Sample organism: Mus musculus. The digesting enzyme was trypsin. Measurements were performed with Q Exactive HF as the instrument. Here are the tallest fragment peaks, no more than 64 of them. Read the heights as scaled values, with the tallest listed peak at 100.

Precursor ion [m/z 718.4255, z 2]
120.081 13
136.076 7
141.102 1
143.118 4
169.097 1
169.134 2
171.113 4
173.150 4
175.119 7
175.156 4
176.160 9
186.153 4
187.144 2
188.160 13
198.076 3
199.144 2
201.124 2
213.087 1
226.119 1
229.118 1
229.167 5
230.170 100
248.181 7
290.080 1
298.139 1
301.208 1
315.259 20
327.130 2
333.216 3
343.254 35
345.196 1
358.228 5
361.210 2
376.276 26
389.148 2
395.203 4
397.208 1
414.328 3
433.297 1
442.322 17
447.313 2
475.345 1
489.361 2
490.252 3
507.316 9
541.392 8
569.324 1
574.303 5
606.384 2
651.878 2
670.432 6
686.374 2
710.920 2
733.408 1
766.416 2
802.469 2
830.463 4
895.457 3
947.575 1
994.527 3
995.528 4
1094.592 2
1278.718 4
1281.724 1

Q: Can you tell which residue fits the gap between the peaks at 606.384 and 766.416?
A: Difference 160.032, in line with cysteine (C) with carbamidomethylation (residue mass 160.031).

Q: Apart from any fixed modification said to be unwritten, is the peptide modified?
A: Yes, the peptide carries a TMT 6/10/11-plex tag on the N-terminus, carbamidomethylation on C5 and a TMT 6/10/11-plex tag on K8.

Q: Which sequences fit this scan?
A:
1. [+229.1629]-LVVEC[+57.0215]VMK[+229.1629] | 0.99

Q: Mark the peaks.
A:
y1 376.276
y2 507.316
y3 606.384
y4 766.416
y5 895.457
y6 994.527
b1 343.254
b2 442.322
b3 541.392
b4 670.432
b5 830.463
a1 315.259
a2 414.328
a5 802.469
int VEC[+57.0215] 389.148
intact tag 230.170
y6 13C 995.528